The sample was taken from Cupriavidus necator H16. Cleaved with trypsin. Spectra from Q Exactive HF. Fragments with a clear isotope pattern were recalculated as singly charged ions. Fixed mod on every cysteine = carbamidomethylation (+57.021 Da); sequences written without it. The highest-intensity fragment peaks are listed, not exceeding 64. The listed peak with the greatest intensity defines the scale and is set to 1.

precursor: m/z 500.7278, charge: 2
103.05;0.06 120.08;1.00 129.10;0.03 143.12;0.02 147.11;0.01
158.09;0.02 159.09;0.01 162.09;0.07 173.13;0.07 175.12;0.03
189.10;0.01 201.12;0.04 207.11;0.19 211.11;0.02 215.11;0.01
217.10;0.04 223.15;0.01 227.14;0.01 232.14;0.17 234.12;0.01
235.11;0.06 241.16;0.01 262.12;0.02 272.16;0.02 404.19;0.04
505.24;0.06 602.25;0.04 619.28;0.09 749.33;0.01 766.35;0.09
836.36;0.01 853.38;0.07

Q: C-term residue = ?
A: Arginine, written R.

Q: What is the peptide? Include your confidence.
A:
* FSFNTGDGR | confident, 99%

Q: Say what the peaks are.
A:
120.08  F immonium
207.11  a2
232.14  y2
619.28  y6
766.35  y7
853.38  y8
505.24  y5
235.11  b2
602.25  y6-NH3
404.19  y4
217.10  b2-H2O
175.12  y1
262.12  int(FN)
158.09  y1-NH3
836.36  y8-NH3
749.33  y7-NH3
234.12  int(FN-CO)
215.11  y2-NH3